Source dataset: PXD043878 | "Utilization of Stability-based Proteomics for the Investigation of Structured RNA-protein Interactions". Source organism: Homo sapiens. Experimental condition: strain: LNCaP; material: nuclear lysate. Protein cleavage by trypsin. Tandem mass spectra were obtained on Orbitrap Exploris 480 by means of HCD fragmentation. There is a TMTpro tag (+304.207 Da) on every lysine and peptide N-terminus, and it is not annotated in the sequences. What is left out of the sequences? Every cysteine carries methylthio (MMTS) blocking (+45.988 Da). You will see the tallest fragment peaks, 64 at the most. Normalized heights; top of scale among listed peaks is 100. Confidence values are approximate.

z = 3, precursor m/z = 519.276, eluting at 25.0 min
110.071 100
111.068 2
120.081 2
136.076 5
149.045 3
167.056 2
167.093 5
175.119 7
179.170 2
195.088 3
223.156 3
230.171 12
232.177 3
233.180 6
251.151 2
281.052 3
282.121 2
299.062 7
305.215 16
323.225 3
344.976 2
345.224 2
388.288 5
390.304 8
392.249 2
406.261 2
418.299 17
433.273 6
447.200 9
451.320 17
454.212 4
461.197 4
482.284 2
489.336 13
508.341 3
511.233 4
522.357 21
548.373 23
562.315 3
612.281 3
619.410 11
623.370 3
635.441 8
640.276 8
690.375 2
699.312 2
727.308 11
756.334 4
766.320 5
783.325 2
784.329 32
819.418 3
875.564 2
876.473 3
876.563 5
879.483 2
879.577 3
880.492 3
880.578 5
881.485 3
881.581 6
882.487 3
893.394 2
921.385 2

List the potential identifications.
CGESGHLAK
Certainty: 0.99
Alternative assignments: none in contention

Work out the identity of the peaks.
- 110.071: imm(H)
- 167.093: internal GH-CO
- 195.088: internal GH
- 223.156: internal HL-CO
- 251.151: internal HL
- 282.121: internal SGH
- 305.215: tag ion
- 451.320: y1
- 454.212: b1
- 461.197: b6²⁺
- 511.233: b2
- 522.357: y2
- 612.281: a3
- 635.441: y3
- 640.276: b3
- 699.312: a4
- 727.308: b4
- 756.334: a5
- 766.320: b5-H2O
- 784.329: b5
- 893.394: a6
- 921.385: b6

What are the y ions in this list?
y1, y2 and y3.